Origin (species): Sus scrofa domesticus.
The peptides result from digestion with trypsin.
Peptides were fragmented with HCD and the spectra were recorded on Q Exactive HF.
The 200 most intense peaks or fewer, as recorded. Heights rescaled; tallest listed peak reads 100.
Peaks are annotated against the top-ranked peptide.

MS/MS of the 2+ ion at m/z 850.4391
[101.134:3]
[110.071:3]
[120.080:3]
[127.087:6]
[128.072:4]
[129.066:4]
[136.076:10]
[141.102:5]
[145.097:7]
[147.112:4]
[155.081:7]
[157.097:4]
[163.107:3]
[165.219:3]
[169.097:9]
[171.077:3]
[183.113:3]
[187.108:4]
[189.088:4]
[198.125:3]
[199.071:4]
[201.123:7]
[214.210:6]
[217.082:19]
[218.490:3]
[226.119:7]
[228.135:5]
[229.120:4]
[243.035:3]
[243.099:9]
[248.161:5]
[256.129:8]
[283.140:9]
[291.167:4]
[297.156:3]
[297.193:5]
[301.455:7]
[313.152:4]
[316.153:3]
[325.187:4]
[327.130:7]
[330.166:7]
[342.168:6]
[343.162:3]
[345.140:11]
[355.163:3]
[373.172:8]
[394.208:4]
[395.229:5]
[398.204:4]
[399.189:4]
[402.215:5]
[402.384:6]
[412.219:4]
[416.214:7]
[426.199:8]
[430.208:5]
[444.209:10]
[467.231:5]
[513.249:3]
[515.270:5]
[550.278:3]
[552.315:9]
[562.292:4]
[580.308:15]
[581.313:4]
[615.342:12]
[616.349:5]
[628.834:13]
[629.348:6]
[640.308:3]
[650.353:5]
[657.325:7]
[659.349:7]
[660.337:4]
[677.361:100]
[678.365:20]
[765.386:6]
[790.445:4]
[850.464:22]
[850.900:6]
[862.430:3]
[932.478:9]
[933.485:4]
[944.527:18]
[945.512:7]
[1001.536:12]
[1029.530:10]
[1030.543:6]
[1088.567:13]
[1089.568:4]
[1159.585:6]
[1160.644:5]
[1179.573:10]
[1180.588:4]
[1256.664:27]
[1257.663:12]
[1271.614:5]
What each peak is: 147.112 y1, 248.161 y2, 395.229 y3, 580.308 y5, 677.361 y6, 790.445 y7, 944.527 y9, 1001.536 y10, 1088.567 y11, 1256.664 y13, 628.834 y13++, 217.082 b2, 316.153 b3, 373.172 b4, 444.209 b5, 562.292 y5-H2O, 659.349 y6-H2O, 660.337 y6-NH3, 199.071 b2-H2O, 355.163 b4-H2O, 426.199 b5-H2O, 1159.585 b14-H2O, 189.088 a2, 416.214 a5, 127.087 internal-GP-CO, 129.066 internal-GA, 141.102 internal-AP-CO, 155.081 internal-GP, 157.097 internal-VG, 169.097 internal-AP, 226.119 internal-GAP, 228.135 internal-VGA, 256.129 internal-PAS, 283.140 internal-PGQ, 297.156 internal-GAPA, 313.152 internal-PASG, 325.187 internal-VGAP, 343.162 internal-DVGA, 430.208 internal-PGQF, 120.080 Imm-F, 581.313 y5 M+1, 678.365 y6 M+1, 1089.568 y11 M+1, 1257.663 y13 M+1
Rank 1: TDVGAPASGPGIPGQFTK
Match confidence: 0.99
Modified residues: none; Elemental formula: C75H118N20O25; Calculated monoisotopic mass: 1698.8577 Da; Explained intensity: 58%; Backbone bonds with an ion: 13 of 17; Order not shown by the fragments: T1-D2, P6-A7, P10-G11, G14-Q15